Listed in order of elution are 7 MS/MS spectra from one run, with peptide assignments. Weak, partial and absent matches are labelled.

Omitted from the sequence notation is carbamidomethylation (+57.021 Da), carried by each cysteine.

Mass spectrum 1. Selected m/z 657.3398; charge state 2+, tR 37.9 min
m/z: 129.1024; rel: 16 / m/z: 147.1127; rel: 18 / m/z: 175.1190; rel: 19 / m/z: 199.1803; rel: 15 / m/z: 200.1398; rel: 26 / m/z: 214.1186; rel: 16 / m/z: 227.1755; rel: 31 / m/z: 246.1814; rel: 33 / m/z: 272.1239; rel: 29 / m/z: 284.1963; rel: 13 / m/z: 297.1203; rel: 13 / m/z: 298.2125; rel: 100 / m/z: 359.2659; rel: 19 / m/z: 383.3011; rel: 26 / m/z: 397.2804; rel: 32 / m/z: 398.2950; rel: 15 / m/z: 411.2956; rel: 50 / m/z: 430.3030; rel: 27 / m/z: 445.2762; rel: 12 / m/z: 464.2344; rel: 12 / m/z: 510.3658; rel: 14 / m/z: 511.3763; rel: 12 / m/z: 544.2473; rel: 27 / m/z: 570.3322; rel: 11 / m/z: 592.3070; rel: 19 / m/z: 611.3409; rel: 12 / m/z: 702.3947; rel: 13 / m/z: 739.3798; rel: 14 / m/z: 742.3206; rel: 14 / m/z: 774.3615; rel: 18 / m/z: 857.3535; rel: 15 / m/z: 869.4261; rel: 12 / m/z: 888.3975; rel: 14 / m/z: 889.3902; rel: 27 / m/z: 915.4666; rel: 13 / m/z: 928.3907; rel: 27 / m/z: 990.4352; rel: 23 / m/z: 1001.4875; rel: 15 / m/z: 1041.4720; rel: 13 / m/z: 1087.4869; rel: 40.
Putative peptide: AAAVITETGGLSSH
Confidence in the match: tentative, 60%
Measured neutral mass: 1312.665 Da
Assignments: b3 at 214.1186; y10 at 1001.4875; y9 at 888.3975

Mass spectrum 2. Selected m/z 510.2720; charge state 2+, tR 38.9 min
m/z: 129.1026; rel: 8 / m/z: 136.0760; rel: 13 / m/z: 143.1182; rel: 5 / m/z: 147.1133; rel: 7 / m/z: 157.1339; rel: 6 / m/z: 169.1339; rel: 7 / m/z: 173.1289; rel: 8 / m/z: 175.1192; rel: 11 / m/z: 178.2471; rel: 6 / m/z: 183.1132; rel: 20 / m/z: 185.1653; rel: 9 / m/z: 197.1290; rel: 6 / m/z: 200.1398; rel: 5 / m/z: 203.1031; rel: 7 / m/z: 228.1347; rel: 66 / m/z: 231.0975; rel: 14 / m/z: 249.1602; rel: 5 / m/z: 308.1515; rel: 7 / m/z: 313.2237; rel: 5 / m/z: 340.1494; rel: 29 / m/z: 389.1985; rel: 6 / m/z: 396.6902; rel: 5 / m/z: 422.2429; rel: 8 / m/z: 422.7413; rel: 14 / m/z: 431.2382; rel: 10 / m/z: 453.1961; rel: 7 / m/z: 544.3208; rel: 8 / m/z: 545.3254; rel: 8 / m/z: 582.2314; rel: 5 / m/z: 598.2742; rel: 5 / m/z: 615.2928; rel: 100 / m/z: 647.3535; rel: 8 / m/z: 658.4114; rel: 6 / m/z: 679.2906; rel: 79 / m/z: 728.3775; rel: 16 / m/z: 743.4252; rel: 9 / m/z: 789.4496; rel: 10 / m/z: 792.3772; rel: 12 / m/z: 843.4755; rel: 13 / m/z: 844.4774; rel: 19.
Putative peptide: TEMLIGAAGR isolated at M+1
Confidence in the match: fair, 75%
Measured neutral mass: 1018.529 Da (M+1 peak)
Assignments: b2 at 231.0975; y1 at 175.1192; y5 at 431.2382; y6+i at 545.3254; y6 at 544.3208; a2 at 203.1031

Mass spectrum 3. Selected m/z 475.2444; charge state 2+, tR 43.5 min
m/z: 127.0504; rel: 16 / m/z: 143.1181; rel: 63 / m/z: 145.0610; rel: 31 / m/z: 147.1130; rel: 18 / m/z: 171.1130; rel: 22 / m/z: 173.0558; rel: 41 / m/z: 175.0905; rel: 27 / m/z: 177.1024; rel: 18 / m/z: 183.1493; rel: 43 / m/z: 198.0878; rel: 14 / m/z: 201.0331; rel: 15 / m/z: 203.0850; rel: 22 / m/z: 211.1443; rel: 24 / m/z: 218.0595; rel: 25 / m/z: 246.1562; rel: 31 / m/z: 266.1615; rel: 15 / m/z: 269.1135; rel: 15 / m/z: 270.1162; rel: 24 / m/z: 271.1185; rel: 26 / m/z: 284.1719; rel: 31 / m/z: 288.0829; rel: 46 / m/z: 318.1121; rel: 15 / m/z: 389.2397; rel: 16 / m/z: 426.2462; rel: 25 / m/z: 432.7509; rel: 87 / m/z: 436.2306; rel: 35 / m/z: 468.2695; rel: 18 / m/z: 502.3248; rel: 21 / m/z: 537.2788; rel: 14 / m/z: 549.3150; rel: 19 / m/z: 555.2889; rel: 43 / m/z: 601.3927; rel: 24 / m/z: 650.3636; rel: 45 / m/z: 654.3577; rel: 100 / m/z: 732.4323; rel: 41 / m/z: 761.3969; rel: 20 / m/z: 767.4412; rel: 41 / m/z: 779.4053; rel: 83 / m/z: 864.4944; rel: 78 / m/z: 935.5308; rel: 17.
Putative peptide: GCMVLLEK
Confidence in the match: good, 90%
Mods: only the fixed ones; Elemental formula: C40H72N10O12S2; Monoisotopic mass: 948.4773 Da; Bond coverage: 5 of 7; Protein: Bifunctional protein FolD (folD, Q2RIB4); Protein's organism: Moorella thermoacetica; Measured neutral mass: 948.474 Da
Assignments: y6 at 732.4323; b2 at 218.0595; y5 at 601.3927; y4 at 502.3248; y1 at 147.1130; y3 at 389.2397

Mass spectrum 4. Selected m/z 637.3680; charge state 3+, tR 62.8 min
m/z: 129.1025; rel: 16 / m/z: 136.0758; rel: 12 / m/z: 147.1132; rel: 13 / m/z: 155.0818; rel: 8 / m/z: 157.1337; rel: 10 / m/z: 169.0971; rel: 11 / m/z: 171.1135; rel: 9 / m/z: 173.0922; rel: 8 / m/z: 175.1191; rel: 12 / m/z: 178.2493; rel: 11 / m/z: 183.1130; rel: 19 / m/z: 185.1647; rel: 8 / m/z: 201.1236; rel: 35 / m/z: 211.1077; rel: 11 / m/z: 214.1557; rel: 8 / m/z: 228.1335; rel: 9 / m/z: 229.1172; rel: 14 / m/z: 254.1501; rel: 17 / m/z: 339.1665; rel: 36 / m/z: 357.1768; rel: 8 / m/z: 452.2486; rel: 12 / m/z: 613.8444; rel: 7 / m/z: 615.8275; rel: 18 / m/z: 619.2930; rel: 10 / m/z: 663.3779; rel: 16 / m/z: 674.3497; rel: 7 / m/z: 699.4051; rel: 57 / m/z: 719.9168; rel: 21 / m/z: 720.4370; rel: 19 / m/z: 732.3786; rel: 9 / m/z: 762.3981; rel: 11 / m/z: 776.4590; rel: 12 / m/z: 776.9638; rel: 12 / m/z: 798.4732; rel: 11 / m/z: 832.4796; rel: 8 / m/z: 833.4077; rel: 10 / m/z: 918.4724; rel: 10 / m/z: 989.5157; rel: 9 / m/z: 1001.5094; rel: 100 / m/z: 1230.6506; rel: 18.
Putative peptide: EVQILVEGNKVPEVAGVK isolated at M+2
Confidence in the match: good, 90%
Mods: none; Elemental formula: C85H146N22O27; Monoisotopic mass: 1907.0728 Da; Bond coverage: 8 of 17; Measured neutral mass: 1909.082 Da (M+2 peak)
Assignments: y7 at 699.4051; b3-H2O at 339.1665; a2 at 201.1236; y14²⁺ at 719.9168; y1-H2O at 129.1025; y13²⁺ at 663.3779; b2 at 229.1172; y1 at 147.1132; y15²⁺+i at 776.9638; b4-H2O at 452.2486; y15²⁺ at 776.4590; y8 at 798.4732; b2-H2O at 211.1077; internal-VAG at 228.1335; b3 at 357.1768; y12²⁺ at 613.8444

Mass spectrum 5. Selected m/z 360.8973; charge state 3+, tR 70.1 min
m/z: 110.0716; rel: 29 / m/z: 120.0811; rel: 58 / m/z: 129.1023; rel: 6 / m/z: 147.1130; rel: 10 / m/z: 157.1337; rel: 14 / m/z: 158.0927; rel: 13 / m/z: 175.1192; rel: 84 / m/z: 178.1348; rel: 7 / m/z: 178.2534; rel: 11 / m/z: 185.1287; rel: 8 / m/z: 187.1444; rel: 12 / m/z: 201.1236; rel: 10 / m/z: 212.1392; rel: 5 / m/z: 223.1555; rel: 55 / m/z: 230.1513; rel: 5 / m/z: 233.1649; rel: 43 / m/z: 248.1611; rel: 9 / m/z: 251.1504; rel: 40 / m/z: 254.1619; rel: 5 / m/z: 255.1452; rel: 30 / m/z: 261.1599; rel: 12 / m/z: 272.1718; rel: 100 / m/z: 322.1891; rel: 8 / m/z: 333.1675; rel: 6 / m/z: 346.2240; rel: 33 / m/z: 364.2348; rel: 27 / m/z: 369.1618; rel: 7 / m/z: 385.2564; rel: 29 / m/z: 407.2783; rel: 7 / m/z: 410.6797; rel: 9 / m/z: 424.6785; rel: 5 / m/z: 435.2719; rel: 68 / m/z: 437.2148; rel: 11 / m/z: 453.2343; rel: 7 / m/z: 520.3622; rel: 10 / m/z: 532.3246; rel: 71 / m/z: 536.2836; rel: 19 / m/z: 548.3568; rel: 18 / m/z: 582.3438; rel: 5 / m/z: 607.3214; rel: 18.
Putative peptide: HILAIFIPR isolated at M+1
Confidence in the match: firm, 99%
Mods: none; Elemental formula: C53H86N14O10; Monoisotopic mass: 1078.6651 Da; Bond coverage: 7 of 8; Measured neutral mass: 1079.670 Da (M+1 peak)
Assignments: y2 at 272.1718; y1 at 175.1192; y4 at 532.3246; b4 at 435.2719; imm F at 120.0811; a2 at 223.1555; internal-IF-CO at 233.1649; b2 at 251.1504; b3-H2O at 346.2240; y2-NH3 at 255.1452; imm H at 110.0716; y3 at 385.2564; b3 at 364.2348; b5 at 548.3568; internal-LA-CO at 157.1337; y1-NH3 at 158.0927; internal-IF at 261.1599; a5 at 520.3622; internal-LA at 185.1287; a4 at 407.2783; y2-H2O at 254.1619

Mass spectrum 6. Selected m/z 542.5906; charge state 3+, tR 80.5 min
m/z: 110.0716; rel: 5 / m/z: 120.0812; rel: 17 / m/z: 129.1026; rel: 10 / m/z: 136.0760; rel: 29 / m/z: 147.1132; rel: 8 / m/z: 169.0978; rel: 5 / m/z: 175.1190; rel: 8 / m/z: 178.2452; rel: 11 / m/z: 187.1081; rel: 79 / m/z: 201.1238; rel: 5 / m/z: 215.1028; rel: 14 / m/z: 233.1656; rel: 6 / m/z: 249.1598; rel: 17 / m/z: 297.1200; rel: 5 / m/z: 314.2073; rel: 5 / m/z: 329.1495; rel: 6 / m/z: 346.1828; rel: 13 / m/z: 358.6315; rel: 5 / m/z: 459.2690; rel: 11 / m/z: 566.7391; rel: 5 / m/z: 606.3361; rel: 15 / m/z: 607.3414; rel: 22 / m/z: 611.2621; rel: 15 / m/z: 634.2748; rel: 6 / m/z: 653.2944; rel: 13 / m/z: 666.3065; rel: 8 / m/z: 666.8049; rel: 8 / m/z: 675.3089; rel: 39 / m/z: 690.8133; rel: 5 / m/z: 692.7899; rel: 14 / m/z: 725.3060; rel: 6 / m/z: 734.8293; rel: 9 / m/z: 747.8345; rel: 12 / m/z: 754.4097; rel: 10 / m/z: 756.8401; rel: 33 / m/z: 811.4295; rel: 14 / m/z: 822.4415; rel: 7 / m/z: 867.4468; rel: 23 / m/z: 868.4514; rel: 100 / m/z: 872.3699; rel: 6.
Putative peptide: LYSGQEITAMYLAK with a calcium ion in place of two protons (+37.947 Da); the site is not settled
Confidence in the match: tentative, 40%
Measured neutral mass: 1624.750 Da
Assignments: y12²⁺ at 675.3089; y13²⁺ at 756.8401; imm Y at 136.0760; a2 at 249.1598; b3-H2O at 346.1828; y13-H2O²⁺ at 747.8345; y1-H2O at 129.1026; y1 at 147.1132; y12-NH3²⁺ at 666.8049; y12-H2O²⁺ at 666.3065; y3-NH3 at 314.2073; y2-NH3 at 201.1238

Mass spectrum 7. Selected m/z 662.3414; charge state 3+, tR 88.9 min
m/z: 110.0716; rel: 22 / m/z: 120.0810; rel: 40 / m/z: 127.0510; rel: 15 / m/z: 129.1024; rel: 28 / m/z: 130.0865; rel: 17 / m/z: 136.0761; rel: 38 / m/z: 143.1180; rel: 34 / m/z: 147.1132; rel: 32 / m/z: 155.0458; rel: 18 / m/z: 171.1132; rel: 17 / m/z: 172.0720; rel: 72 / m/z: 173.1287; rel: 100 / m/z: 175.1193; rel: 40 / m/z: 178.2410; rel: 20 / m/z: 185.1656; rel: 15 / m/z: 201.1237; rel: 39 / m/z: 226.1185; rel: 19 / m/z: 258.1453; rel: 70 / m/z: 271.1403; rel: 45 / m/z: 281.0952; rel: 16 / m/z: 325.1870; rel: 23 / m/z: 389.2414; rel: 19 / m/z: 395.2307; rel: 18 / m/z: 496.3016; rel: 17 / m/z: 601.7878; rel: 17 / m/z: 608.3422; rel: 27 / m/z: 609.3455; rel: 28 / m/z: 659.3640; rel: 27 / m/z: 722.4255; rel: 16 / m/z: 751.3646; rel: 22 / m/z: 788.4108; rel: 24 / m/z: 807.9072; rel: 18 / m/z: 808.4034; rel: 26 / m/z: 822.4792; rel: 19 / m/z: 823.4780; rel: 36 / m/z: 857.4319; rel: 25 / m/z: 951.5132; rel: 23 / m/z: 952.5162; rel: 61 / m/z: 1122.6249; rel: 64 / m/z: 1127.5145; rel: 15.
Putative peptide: APGENAGLFAGPLEYAIHR isolated at M+2
Confidence in the match: fair, 70%
Competing matches: APGEN(+0.98)AGLFAGPLEYAIHR isolated at M+1 - speculative, 5%
Deamidation and a 13C precursor both add about 1 Da.
Measured neutral mass: 1984.002 Da (M+2 peak)
Assignments for the leading candidate: imm F at 120.0810; y1 at 175.1193; imm Y at 136.0761; y5 at 659.3640; b9 at 857.4319; y6 at 788.4108; imm H at 110.0716; b3 at 226.1185; y4 at 496.3016

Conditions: Organism: Moorella thermoacetica ATCC 39073. Proteomics of the Moorella thermoacetica-CdS photosynthetic biohybrid system, aiming to clarify electron transport, CO2 fixation and energy production. Conditions of this sample: strain: ATCC 39073. Proteins were subjected to digestion with trypsin. Instrument: Orbitrap Fusion Lumos, HCD.